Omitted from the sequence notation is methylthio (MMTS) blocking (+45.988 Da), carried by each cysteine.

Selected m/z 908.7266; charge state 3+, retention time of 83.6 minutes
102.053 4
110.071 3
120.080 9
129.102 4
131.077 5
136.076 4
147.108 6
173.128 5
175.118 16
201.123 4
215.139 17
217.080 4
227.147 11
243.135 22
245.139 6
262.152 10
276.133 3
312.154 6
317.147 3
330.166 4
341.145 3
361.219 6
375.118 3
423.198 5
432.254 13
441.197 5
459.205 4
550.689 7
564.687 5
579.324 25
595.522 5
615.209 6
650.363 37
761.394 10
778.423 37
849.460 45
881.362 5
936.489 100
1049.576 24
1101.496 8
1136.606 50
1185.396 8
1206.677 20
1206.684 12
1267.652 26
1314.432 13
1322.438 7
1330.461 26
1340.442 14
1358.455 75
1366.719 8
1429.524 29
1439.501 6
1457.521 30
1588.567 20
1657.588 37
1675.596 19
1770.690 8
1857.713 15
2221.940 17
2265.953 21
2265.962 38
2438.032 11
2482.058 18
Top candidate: IESEPCQQETEVMSLSAQAFAVSR and a calcium ion in place of two protons (+37.947 Da), position not fixed by the fragments
Certainty: 0.90
From protein: Vitellogenin (EOD39_13742, A0A662YPA3); Residues: 833-856; Neutral mass: 2723.158 Da
Fragment assignments: 120.08 is Imm-F, 173.13 is internal SL-CO, 175.12 is y1, 201.12 is internal SL, 215.14 is a2, 217.08 is internal ES, 243.14 is b2, 262.15 is y2, 312.15 is b3-H2O, 330.17 is b3, 361.22 is y3, 375.12 is internal PCQ, 432.25 is y4, 441.20 is b4-H2O, 459.21 is b4, 579.32 is y5, 650.36 is y6, 761.39 is y7-NH3, 778.42 is y7, 849.46 is y8, 936.49 is y9, 1049.58 is y10, 1136.61 is y11, 1267.65 is y12, 1330.46 is a11, 1340.44 is b11-H2O, 1358.46 is b11, 1366.72 is y13, 1429.52 is a12, 1439.50 is b12-H2O, 1457.52 is b12, 1588.57 is b13, 1657.59 is b14-H2O, 1675.60 is b14, 1770.69 is b15-H2O, 1857.71 is b16-H2O, 2265.96 is y20, 2482.06 is y22

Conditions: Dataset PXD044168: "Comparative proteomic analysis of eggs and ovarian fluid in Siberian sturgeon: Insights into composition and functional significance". The sample material stems from Acipenser baerii. Peptides were generated by digestion with trypsin. Instrument = Orbitrap Exploris 480.